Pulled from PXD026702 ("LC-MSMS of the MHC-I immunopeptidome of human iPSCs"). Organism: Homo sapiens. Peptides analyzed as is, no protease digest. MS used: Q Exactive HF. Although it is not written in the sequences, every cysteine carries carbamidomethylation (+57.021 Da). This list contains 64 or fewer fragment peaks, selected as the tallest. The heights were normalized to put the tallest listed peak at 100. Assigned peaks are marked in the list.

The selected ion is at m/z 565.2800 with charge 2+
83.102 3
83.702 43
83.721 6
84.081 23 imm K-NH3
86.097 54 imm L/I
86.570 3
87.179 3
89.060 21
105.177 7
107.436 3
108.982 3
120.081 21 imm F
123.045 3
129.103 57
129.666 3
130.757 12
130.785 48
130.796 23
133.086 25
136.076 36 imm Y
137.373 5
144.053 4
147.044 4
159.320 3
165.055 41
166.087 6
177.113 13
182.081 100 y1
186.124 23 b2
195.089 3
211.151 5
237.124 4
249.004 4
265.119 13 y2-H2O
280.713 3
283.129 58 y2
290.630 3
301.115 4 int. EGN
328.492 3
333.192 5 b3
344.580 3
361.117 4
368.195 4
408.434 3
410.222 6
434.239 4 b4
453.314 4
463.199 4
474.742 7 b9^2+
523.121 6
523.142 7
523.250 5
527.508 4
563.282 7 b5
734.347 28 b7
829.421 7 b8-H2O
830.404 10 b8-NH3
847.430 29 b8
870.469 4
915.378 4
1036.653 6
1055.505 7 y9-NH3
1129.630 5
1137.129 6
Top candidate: GKFTEGNITY
P(correct): 99%
Precursor mass error: +0.3 ppm
Bonds covered: 7 of 9
Source protein: Zinc finger CCCH-type antiviral protein 1 (ZC3HAV1, Q7Z2W4)
Location: 848-857
Neutral mass: 1128.545 Da
Order not fixed by the main ion series: G1-K2, G6-N7